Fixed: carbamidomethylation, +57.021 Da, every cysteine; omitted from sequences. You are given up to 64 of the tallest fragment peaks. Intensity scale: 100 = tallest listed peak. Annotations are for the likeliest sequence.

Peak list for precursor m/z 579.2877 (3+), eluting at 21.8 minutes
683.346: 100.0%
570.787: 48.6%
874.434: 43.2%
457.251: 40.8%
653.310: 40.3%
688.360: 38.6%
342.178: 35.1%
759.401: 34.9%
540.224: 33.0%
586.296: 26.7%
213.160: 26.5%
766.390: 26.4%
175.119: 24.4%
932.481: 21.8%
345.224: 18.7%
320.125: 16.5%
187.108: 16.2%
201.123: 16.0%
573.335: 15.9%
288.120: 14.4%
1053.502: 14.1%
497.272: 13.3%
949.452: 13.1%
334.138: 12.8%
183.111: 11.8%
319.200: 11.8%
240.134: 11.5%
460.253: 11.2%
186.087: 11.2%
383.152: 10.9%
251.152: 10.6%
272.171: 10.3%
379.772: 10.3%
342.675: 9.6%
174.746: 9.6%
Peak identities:
y1 175.119
y5 457.251
y6 586.296
y7 683.346
y7++ 342.178
b2 251.152
b4 540.224
b5 653.310
b6 766.390
b9 1053.502
internal TAD 288.120
Rank 1: HLCEILTADPEGGPAR (prob. 0.99)
Precursor error: +3.1 ppm
Matched intensity: 45%

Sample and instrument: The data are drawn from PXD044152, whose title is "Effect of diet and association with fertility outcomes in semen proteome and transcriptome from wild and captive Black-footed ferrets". Sample species: Mustela nigripes. Conditions of this sample: material: semen (pooled by diet group); method: C18 nanoLC 60 min, Orbitrap Exploris 480, data-dependent acquisition. Protease: trypsin.